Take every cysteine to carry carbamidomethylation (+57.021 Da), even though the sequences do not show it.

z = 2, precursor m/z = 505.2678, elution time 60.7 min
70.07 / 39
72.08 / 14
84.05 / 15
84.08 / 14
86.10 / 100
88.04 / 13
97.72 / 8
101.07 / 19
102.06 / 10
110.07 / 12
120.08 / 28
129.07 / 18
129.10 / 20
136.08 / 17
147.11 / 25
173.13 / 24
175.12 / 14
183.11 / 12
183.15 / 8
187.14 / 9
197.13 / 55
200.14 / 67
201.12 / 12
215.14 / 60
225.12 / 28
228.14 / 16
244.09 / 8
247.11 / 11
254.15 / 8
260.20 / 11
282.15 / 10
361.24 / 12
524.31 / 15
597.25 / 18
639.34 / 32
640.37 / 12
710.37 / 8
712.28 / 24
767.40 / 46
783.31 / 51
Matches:
1. ELGADYTIK, near certain, 99%
Modifications: none
Chemical formula: C45H72N10O16
Calculated mass: 1008.5128 Da
Precursor mass error: +8.2 ppm
Share of listed intensity explained: 52%
Bonds covered: 7 of 8
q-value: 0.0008
Precursor neutral mass: 1008.521 Da
Order taken from the database: E1-L2
Fragment annotation:
84.05 → immonium E-H2O
84.08 → immonium K-NH3
86.10 → immonium L/I
88.04 → immonium D
101.07 → internal-GA-CO
102.06 → a1
129.07 → internal-GA
129.10 → y1-H2O
136.08 → immonium Y
147.11 → y1
215.14 → a2
225.12 → b2-H2O
244.09 → internal-GAD
260.20 → y2
282.15 → b3-H2O
361.24 → y3
524.31 → y4
639.34 → y5
710.37 → y6
767.40 → y7

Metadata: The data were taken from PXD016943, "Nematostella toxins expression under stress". Organism: Nematostella vectensis. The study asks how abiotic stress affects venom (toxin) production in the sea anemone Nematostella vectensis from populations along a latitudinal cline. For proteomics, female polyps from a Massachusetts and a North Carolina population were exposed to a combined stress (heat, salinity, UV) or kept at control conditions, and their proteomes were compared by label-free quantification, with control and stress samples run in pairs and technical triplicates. Sample details: material: whole polyps (3 females pooled); strain: North Carolina population; treatment: control (20 °C, normal conditions). Peptides were produced with trypsin as the protease. The peptide ions were fragmented by HCD; the mass spectrometer was Q Exactive.